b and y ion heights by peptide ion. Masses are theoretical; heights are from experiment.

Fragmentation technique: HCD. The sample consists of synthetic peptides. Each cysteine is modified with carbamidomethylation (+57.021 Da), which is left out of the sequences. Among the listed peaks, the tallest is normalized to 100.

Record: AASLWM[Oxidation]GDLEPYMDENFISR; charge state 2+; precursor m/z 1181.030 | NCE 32
143.081 3 b_2+
175.119 3 y_1+
230.114 19 b_3+
262.151 15 y_2+
343.198 9 b_4+
375.235 10 y_3+
522.303 7 y_4+
529.277 12 b_5+
636.346 10 y_5+
676.312 8 b_6+
765.389 23 y_6+
880.416 15 y_7+
1011.456 9 y_8+
1174.520 3 y_9+
1271.573 100 y_10+
1400.615 19 y_11+
1513.699 10 y_12+
1685.748 14 y_14+

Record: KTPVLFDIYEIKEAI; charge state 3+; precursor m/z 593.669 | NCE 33
132.102 31 y_1+
203.139 7 y_2+
230.150 12 b_2+
270.181 2 b_5++
287.184 1 y_5++
332.182 4 y_3+
401.229 4 b_7++
426.271 14 b_4+
433.237 8 y_7++
460.277 47 y_4+
539.355 34 b_5+
573.361 42 y_5+
686.424 10 b_6+
702.403 38 y_6+
788.935 5 b_13++
801.451 100 b_7+
824.453 2 b_14++
865.467 35 y_7+
914.535 33 b_8+
978.551 3 y_8+
1077.598 5 b_9+
1093.578 2 y_9+
1206.641 5 b_10+
1319.725 2 b_11+

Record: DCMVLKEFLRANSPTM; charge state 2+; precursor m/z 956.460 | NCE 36
150.058 2 y_1+
251.106 7 y_2+
276.065 100 b_2+
348.159 20 y_3+
407.105 82 b_3+
435.191 5 y_4+
506.174 30 b_4+
619.258 5 b_5+
620.271 2 y_6+
646.828 1 b_10++
647.335 3 y_11++
703.877 3 y_12++
739.368 2 b_12++
753.411 2 y_13++
776.372 10 y_7+
782.884 3 b_13++
818.931 2 y_14++
876.395 5 b_7+
881.934 2 b_15++
889.456 7 y_8+
898.946 3 y_15++
1036.524 16 y_9+
1165.567 26 y_10+
1293.662 24 y_11+
1406.746 15 y_12+
1505.814 3 y_13+

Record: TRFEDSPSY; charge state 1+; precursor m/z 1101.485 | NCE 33
258.156 5 b_2+
269.113 2 y_2+
366.166 16 y_3+
405.224 2 b_3+
453.198 5 y_4+
534.267 10 b_4+
649.294 100 b_5+
736.326 11 b_6+
833.379 1 b_7+
844.336 2 y_7+
920.411 5 b_8+
1000.437 2 y_8+

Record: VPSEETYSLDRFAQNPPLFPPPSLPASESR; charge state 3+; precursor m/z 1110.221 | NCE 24
520.772 6 y_10++
569.299 85 y_11++
642.833 9 y_12++
646.315 6 y_6+
796.428 62 y_15++
812.386 2 b_14++
853.449 4 y_16++
869.408 17 b_15++
917.934 11 b_16++
943.484 4 y_9+
966.460 4 b_17++
1023.002 19 b_18++
1040.537 17 y_10+
1096.537 57 b_19++
1137.590 100 y_11+
1145.063 4 b_20++
1262.153 2 y_23++
1284.658 15 y_12+
1285.632 6 b_23++
1343.685 2 y_24++
1494.795 6 y_14+
1591.848 4 y_15+
1623.765 4 b_14+
1737.808 13 b_15+

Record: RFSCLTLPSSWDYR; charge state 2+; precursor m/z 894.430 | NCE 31
175.119 11 y_1+
338.182 100 y_2+
453.209 1 y_3+
664.324 1 b_5+
765.371 3 b_6+
878.455 10 b_7+
910.405 8 y_7+
1062.540 2 b_9+
1124.537 1 y_9+
1450.678 45 b_12+
1631.752 2 y_13+

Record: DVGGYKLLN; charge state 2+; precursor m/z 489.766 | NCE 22
133.061 21 y_1+
215.103 46 b_2+
246.145 3 y_2+
272.124 4 b_3+
329.146 3 b_4+
382.719 2 y_7++
432.253 2 y_8++
487.324 4 y_4+
492.209 2 b_5+
650.387 4 y_5+
707.409 7 y_6+
733.388 6 b_7+
764.430 100 y_7+
846.472 16 b_8+

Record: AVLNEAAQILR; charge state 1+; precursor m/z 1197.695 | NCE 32
171.113 6 b_2+
175.119 81 y_1+
284.197 7 b_3+
288.203 13 y_2+
398.240 7 b_4+
401.287 13 y_3+
527.282 28 b_5+
529.346 8 y_4+
598.320 27 b_6+
600.383 14 y_5+
669.357 29 b_7+
671.420 100 y_6+
797.415 36 b_8+
800.462 12 y_7+
910.499 29 b_9+
914.505 9 y_8+
1023.583 7 b_10+
1027.589 6 y_9+

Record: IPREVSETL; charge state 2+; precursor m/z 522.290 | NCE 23
132.102 34 y_1+
211.144 2 b_2+
233.150 75 y_2+
341.698 1 b_6++
362.192 4 y_3+
367.245 2 b_3+
406.219 13 b_7++
449.224 4 y_4+
456.743 67 b_8++
465.748 23 y_8++
496.288 2 b_4+
595.356 20 b_5+
682.388 13 b_6+
811.431 100 b_7+
833.436 5 y_7+
912.479 61 b_8+
930.489 24 y_8+